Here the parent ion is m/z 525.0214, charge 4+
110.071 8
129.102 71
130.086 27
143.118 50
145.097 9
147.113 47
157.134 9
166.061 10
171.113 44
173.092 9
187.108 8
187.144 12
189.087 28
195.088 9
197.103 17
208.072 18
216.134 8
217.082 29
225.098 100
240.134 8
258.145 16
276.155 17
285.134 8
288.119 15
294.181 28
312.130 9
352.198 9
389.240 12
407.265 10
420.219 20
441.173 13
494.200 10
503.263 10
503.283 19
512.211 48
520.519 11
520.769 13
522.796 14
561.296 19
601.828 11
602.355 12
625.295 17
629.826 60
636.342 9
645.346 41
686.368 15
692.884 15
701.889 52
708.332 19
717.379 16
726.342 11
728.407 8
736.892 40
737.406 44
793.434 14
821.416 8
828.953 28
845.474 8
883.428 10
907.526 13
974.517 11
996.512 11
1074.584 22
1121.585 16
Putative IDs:
1) SHSEAITIHFEKDVNLEK, 99%
PTMs: none
Theoretical neutral mass: 2096.0538 Da
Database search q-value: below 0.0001
Protein match: Aspartate-semialdehyde dehydrogenase (asd, A0AA86ALF7)
Position in protein: 246-263
Taxon: Sulfurospirillum multivorans
Observed mass: 2096.056 Da
Interpreted peaks: 225.098 is b2+ | 129.102 is y1-H2O+ | 629.826 is y10++ | 512.211 is b5+ | 147.113 is y1+ | 736.892 is y12++ | 217.082 is int SE | 189.087 is int SE-CO | 828.953 is y14++ | 130.086 is y1-NH3+ | 420.219 is b8++ | 503.283 is y4+ | 708.332 is b7-H2O+ | 561.296 is y9++ | 276.155 is y2+ | 197.103 is a2+ | 625.295 is b6+ | 717.379 is y6+ | 1121.585 is y9+ | 258.145 is y2-H2O+ | 686.368 is y11++ | 288.119 is int SEA | 793.434 is y13++ | 520.769 is prec-NH3++++ | 441.173 is b4+ | 602.355 is y5+ | 389.240 is y3+ | 974.517 is y8+ | 520.519 is prec-H2O++++ | 996.512 is y17-H2O++ | 726.342 is b7+ | 503.263 is y17++++ | 494.200 is b5-H2O+ | 352.198 is int TIH | 312.130 is b3+ | 821.416 is b8-H2O+ | 845.474 is y7+ | 110.071 is H immonium | 285.134 is int HF

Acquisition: The study's record names Sulfurospirillum multivorans and Sulfurospirillum cavolei NBRC 109482. Cleaved with trypsin. For these measurements the instrument was Orbitrap Fusion and fragmentation was done by HCD.